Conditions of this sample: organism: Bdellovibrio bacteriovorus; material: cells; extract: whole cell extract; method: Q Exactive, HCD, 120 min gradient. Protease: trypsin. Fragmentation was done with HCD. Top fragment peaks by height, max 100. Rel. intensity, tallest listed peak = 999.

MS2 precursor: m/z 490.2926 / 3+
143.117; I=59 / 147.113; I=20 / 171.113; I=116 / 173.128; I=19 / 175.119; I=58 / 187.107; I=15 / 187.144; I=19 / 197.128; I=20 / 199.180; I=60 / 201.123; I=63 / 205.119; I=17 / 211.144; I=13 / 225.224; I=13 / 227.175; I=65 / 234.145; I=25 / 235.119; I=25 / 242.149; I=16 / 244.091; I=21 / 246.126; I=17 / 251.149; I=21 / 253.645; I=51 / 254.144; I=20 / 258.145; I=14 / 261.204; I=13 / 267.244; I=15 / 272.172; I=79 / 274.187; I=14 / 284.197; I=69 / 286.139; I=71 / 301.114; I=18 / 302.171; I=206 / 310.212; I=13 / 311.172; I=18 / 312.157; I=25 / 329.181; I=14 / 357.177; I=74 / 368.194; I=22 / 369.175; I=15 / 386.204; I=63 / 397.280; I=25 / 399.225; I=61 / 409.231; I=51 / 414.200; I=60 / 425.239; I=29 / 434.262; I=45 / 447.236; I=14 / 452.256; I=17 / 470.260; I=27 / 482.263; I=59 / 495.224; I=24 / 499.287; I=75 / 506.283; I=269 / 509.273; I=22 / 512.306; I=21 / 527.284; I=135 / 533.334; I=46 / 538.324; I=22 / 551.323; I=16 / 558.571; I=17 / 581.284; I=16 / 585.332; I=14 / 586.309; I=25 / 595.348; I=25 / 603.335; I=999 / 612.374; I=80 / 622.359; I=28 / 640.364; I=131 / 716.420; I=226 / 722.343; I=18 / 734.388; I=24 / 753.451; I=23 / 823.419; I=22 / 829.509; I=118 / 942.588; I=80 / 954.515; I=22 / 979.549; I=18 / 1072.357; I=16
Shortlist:
* LGADGILILPPHPR | 99%
Formula: C68H113N19O17
Error: -0.1 ppm
Backbone bonds with an ion: 12 of 13
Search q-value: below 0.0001
Protein: Amidase (B9G79_05750, A0A1Z3N6M9)
Protein positions: 400-413
Measured neutral mass: 1467.856 Da
Order not fixed by the main ion series: L1-G2
Marked peaks: 175.119 -> y1+, 272.172 -> y2+, 409.231 -> y3+, 205.119 -> y3++, 506.283 -> y4+, 253.645 -> y4++, 603.335 -> y5+, 302.171 -> y5++, 716.420 -> y6+, 829.509 -> y7+, 942.588 -> y8+, 171.113 -> b2+, 242.149 -> b3+, 357.177 -> b4+, 414.200 -> b5+, 527.284 -> b6+, 640.364 -> b7+, 753.451 -> b8+, 586.309 -> y5-NH3+, 509.273 -> b6-H2O+, 622.359 -> b7-H2O+, 143.117 -> a2+, 329.181 -> a4+, 386.204 -> a5+, 499.287 -> a6+, 612.374 -> a7+, 199.180 -> IL-CO internal, 211.144 -> LP internal, 227.175 -> IL internal, 235.119 -> PH internal, 244.091 -> GAD internal, 284.197 -> GIL internal, 286.139 -> DGI internal, 301.114 -> GADG internal, 397.280 -> GILI internal, 399.225 -> DGIL internal